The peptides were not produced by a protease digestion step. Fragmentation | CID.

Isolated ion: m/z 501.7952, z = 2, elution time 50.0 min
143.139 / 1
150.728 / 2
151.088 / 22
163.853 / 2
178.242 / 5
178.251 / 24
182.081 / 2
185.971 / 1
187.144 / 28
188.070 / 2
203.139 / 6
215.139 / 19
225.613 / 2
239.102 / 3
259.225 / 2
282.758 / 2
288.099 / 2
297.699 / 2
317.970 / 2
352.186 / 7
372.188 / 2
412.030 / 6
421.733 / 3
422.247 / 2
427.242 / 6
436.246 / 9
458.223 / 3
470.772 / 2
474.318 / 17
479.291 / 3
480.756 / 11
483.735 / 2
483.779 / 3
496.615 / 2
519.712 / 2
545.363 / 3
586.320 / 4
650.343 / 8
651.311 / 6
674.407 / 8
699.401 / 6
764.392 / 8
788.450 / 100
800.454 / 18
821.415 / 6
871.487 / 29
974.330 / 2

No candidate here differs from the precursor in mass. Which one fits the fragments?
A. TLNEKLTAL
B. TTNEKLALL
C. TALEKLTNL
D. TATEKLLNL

A
How many b and y ions match? 11 for A, 2 for B, 2 for C and 2 for D.

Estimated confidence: 0.99
Fragment matches: 203.139 = y2, 545.363 = y5, 674.407 = y6, 788.450 = y7, 215.139 = b2, 458.223 = b4, 586.320 = b5, 699.401 = b6, 800.454 = b7, 871.487 = b8, 436.246 = b8++, 427.242 = b8-H2O++, 187.144 = a2, 372.188 = NEK internal